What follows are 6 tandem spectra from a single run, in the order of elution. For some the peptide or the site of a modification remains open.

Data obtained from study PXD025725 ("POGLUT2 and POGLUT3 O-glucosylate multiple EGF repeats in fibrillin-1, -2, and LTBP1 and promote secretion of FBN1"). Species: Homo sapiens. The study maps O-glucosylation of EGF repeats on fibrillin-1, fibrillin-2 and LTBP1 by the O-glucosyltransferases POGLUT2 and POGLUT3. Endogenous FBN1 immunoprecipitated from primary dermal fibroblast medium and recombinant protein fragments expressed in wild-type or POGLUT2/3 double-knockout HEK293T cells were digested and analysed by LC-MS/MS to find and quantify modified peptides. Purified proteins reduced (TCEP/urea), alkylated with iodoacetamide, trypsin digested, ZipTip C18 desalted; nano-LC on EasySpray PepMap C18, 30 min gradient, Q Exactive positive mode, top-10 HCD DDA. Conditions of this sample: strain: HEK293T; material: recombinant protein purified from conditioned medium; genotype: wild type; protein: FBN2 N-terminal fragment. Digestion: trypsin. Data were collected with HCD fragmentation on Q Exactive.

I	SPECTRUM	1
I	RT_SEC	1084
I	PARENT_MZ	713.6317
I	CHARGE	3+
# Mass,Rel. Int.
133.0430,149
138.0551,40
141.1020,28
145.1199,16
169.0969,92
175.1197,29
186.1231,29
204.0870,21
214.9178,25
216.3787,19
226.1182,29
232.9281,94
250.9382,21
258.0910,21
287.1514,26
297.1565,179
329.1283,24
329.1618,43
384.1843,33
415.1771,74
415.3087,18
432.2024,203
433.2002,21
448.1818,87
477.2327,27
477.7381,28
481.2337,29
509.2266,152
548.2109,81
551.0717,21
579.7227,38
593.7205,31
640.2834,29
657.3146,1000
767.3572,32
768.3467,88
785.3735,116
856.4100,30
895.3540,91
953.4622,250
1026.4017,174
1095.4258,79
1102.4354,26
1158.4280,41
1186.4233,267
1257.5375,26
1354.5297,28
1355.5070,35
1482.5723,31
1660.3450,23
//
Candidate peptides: {"[Carbamidomethyl]-AWGHPC[Carbamidomethyl]EMC[Carbamidomethyl]PAQPQPC[Carbamidomethyl]R": 0.45, "AWGH[Carbamidomethyl]PC[Carbamidomethyl]EMC[Carbamidomethyl]PAQPQPC[Carbamidomethyl]R": 0.30}
The peaks do not settle the modification site.
Peak labels (first sequence): imm. C(cam) (133.0430); int PA-CO (141.1020); int PA (169.0969); y1 (175.1197); int QP (226.1182); int PC[Carbamidomethyl] (258.0910); a2 (287.1514); int PAQ (297.1565); int C[Carbamidomethyl]PA (329.1283); y5(2+) (329.1618); y3-NH3 (415.1771); y3 (432.2024); b7(2+) (448.1818); y8(2+) (477.2327); y8(2+) 13C (477.7381); a4 (481.2337); b4 (509.2266); b9(2+) (593.7205); y5-NH3 (640.2834); y5 (657.3146); y6-NH3 (768.3467); y6 (785.3735); y7 (856.4100); b7 (895.3540); y8 (953.4622); b8 (1026.4017); a9 (1158.4280); b9 (1186.4233); b11 (1354.5297); b12 (1482.5723)

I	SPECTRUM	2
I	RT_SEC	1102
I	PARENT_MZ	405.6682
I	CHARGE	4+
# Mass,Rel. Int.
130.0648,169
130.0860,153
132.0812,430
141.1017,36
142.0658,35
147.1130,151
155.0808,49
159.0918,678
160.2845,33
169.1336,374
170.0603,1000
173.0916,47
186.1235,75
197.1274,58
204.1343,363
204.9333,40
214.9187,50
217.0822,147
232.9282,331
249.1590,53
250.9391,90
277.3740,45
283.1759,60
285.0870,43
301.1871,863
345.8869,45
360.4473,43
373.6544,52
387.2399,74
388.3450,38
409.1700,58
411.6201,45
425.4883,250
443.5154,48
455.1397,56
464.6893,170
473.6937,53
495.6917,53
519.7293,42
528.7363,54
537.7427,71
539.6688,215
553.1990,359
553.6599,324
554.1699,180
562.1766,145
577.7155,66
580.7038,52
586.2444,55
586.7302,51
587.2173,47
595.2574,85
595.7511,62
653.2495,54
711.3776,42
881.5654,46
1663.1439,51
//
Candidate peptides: {"WDEDEC[Carbamidomethyl]IHPVPGK + a calcium ion in place of two protons (+37.947 Da) (site open)": 0.90}
Protein: Fibrillin-2 (FBN2, P35556) | Taxon: Homo sapiens
Peak labels: y1-NH3 (130.0860); y1 (147.1130); imm. W (159.0918); y2-H2O (186.1235); y2 (204.1343); y5(2+) (249.1590); y3-H2O (283.1759); y3 (301.1871); y9-H2O(2+) (528.7363); y9(2+) (537.7427); b8(2+) (562.1766); y10-H2O(2+) (586.2444); y10(2+) (595.2574)

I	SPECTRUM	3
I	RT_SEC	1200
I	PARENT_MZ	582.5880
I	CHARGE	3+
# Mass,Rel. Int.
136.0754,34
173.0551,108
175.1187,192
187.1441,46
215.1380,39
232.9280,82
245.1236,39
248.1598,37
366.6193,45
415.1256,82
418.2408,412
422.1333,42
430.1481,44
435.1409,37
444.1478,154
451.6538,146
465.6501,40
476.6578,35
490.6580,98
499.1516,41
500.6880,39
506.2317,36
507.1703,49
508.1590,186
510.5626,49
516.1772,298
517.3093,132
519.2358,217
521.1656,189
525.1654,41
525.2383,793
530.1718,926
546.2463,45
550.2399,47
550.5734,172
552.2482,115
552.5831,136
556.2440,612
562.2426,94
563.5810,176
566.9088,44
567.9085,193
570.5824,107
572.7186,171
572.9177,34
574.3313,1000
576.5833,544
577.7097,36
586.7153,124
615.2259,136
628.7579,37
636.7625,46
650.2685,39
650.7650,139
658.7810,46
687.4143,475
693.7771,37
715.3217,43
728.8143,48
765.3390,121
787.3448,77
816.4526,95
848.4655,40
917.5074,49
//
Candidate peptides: unassigned

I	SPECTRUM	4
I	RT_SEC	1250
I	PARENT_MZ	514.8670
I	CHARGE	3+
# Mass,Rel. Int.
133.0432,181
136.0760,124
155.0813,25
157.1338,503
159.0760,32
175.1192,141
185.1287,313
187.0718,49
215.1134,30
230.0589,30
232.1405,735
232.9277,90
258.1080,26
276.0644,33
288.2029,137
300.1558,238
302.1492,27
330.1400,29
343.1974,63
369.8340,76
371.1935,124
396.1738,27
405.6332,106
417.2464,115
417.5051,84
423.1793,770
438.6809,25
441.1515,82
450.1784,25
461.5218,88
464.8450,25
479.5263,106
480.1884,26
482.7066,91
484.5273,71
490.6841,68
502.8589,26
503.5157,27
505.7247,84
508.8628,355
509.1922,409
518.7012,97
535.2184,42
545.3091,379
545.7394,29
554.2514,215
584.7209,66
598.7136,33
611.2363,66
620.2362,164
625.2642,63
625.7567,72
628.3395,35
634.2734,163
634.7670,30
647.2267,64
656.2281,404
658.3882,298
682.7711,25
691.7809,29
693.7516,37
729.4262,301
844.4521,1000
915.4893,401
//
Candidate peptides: {"C[Carbamidomethyl]DC[Carbamidomethyl]PPGLAVGMDGR + a calcium ion in place of two protons (+37.947 Da) (site open)": 0.30}
Peak labels: a1 (133.0432); y1 (175.1192); y2-NH3 (215.1134); y2 (232.1405); b2 (276.0644); y11(3+) (369.8340); y12(3+) (423.1793); y13(3+) (461.5218); y10(2+) (505.7247); precursor-H2O(3+) (508.8628); precursor-NH3(3+) (509.1922); y11-NH3(2+) (545.7394); y11(2+) (554.2514); y12-H2O(2+) (625.2642); y12-NH3(2+) (625.7567); y13-H2O(2+) (682.7711); y13(2+) (691.7809)

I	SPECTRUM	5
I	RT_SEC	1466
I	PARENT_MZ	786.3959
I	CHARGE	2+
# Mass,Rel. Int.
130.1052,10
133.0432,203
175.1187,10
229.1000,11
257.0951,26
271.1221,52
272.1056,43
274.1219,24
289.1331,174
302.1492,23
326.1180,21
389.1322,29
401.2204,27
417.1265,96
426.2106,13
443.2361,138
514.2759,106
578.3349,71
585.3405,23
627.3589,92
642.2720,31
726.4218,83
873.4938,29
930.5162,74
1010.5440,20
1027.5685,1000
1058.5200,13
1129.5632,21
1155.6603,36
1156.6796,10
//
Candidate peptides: {"C[Pyro-carbamidomethyl]IC[Carbamidomethyl]KPGFVLAPNGR": 0.75}
Peak labels: imm. C(cam) (133.0432); y1 (175.1187); a2 (229.1000); b2 (257.0951); int IC[Carbamidomethyl] (274.1219); int C[Carbamidomethyl]K (289.1331); int PGF (302.1492); a3 (389.1322); int PGFV (401.2204); b3 (417.1265); y4-NH3 (426.2106); y4 (443.2361); y5 (514.2759); y11(2+) (578.3349); int PGFVLA (585.3405); y6 (627.3589); b5 (642.2720); y7 (726.4218); y8 (873.4938); y9 (930.5162); y10-NH3 (1010.5440); y10 (1027.5685); b9 (1058.5200); b10 (1129.5632); y11 (1155.6603)

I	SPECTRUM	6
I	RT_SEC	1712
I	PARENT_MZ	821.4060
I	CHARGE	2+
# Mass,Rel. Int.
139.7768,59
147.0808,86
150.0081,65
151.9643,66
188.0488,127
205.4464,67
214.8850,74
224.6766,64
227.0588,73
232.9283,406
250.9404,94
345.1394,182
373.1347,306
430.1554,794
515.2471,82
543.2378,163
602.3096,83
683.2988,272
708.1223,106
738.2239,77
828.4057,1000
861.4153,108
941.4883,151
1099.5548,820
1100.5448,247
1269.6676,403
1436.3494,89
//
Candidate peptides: {"[Delta:H(2)C(2)]-C[Carbamidomethyl]WGIGTIPEAC[Carbamidomethyl]PVR": 0.40}
Peak labels: a2 (345.1394); b2 (373.1347); b3 (430.1554); a4 (515.2471); b4 (543.2378); y5 (602.3096); b6-H2O (683.2988); y7 (828.4057); y8 (941.4883); y10 (1099.5548); y12 (1269.6676)